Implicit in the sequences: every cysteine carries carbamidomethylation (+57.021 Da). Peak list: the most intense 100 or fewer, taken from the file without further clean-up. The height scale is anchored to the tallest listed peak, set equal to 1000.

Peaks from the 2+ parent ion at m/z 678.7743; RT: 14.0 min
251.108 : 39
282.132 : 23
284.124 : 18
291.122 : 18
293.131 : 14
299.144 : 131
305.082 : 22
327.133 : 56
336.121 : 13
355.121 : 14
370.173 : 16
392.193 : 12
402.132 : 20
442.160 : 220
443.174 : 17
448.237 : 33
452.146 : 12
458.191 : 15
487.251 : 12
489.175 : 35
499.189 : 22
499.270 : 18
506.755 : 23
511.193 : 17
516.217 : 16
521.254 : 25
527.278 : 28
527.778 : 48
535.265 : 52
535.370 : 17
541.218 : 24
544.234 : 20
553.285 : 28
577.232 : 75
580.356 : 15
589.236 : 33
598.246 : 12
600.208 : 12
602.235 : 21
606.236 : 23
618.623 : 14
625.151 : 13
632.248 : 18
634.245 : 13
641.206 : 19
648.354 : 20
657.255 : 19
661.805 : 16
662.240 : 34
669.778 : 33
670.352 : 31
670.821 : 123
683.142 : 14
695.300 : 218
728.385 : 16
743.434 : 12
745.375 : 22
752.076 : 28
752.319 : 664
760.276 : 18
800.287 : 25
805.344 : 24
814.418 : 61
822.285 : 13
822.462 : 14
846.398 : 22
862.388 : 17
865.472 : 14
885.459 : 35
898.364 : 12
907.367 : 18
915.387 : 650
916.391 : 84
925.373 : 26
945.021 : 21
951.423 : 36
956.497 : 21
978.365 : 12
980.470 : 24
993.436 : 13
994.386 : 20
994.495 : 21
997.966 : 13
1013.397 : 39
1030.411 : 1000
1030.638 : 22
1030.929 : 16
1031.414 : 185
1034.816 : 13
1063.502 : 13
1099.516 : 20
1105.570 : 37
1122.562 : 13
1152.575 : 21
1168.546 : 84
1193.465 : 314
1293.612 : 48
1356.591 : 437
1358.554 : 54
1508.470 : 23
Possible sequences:
1. YYDYGCSCVR[Methyl] | 85%
Mods: methylation on R10
Elemental formula: C58H81N15O19S2
Share of listed intensity explained: 61%
Backbone bonds with an ion: 7 of 9
Neutral mass: 1355.534 Da
Stretches of unproven order: C8-R10
Marked peaks:
448.237 y3
535.265 y4
695.300 y5
752.319 y6
915.387 y7
458.191 y7 2+
1030.411 y8
1193.465 y9
327.133 b2
442.160 b3
662.240 b5
822.285 b6
898.364 y7-NH3
1013.397 y8-NH3
299.144 a2
669.778 parent-H2O 2+
336.121 int(DYG)
916.391 y7 13C
1031.414 y8 13C

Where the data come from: Species sampled: Phytophthora nicotianae. Recorded for this sample: material: zoospore flagella membrane fraction; time: zoospore stage; medium: V8 liquid medium, then 2% water agar for 7 days, zoospores released in water; extract: membrane-enriched (Mem-PER), SDS-PAGE gel band in-gel tryptic digest. The proteins were cleaved with trypsin. The instrument was timsTOF Pro.